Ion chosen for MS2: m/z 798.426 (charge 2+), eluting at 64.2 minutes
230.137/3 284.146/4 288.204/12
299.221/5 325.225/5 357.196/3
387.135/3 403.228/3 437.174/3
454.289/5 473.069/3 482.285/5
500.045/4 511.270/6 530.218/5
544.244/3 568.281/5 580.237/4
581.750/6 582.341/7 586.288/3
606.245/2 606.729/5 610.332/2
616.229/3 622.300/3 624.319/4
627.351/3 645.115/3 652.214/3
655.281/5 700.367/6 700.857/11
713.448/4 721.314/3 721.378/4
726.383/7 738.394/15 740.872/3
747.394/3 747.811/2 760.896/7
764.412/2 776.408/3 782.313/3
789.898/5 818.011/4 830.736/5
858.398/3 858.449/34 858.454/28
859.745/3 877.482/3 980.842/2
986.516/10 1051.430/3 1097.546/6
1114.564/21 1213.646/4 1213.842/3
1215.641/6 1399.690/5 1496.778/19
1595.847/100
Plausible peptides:
* VPWVQQPNIMDIR (confident, 99%)
Modified residues: none | Theoretical neutral mass: 1594.8290 Da | Matched intensity: 56% | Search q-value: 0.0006 | Source protein: Prohibitin (CHLRE_12g519350v5, A8J633) | Position in protein: 66-78 | Neutral mass: 1594.837 Da | Residues the ladder does not order: P7-M10, I12-R13
Peaks accounted for: 288.204 [y2], 403.228 [y3], 858.449 [y7], 986.516 [y8], 1114.564 [y9], 1213.646 [y10], 1399.690 [y11], 700.367 [y11^2+], 1496.778 [y12], 482.285 [b4], 610.332 [b5], 738.394 [b6], 1097.546 [y9-NH3], 721.378 [b6-NH3], 582.341 [a5], 789.898 [precursor-NH3^2+], 1595.847 [precursor], 511.270 [internal-PWVQ]

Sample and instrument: Source organism: Chlamydomonas reinhardtii. The sample: material: purified mitochondria; extract: immunoprecipitation eluate. The enzyme used for digestion was trypsin. Spectrometer: Q Exactive.